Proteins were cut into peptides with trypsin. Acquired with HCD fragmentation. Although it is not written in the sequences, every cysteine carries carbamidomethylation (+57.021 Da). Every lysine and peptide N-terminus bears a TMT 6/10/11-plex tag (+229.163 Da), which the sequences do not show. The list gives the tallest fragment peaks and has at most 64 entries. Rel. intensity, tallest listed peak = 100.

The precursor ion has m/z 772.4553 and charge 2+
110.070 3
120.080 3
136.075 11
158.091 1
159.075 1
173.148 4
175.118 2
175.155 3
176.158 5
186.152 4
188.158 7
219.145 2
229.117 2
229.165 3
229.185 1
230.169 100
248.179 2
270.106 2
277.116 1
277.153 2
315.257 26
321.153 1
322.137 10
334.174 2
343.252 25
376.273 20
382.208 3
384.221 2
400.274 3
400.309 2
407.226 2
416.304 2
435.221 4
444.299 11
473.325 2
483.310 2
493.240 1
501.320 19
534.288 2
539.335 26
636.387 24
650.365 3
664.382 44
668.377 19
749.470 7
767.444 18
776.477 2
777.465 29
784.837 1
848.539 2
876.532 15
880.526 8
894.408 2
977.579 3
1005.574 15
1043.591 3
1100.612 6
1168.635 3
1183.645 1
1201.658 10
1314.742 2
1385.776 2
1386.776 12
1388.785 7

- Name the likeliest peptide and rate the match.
  * ITGYIVEYK 99%

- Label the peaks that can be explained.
  136.08 -> imm. Y, 159.08 -> TG internal, 229.12 -> VE internal, 230.17 -> intact tag, 277.15 -> YI internal, 315.26 -> a1, 322.14 -> TGY internal, 334.17 -> GYI internal, 343.25 -> b1, 376.27 -> y1, 416.30 -> a2, 435.22 -> TGYI internal, 444.30 -> b2, 473.33 -> a3, 483.31 -> b3-H2O, 501.32 -> b3, 539.34 -> y2, 636.39 -> a4, 650.37 -> y3-H2O, 664.38 -> b4, 668.38 -> y3, 749.47 -> a5, 767.44 -> y4, 777.47 -> b5, 848.54 -> a6, 876.53 -> b6, 880.53 -> y5, 977.58 -> a7, 1005.57 -> b7, 1043.59 -> y6, 1100.61 -> y7, 1168.64 -> b8, 1183.65 -> y8-H2O, 1201.66 -> y8

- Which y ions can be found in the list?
  y1, y2, y3, y4, y5, y6, y7 and y8.

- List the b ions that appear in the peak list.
  b1, b2, b3, b4, b5, b6, b7 and b8.

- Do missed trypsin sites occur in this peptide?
  Missed sites: 0.

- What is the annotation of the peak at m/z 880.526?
  For m/z 880.526, the assignment is y5: the last 5 residues (IVEYK), charge 1+.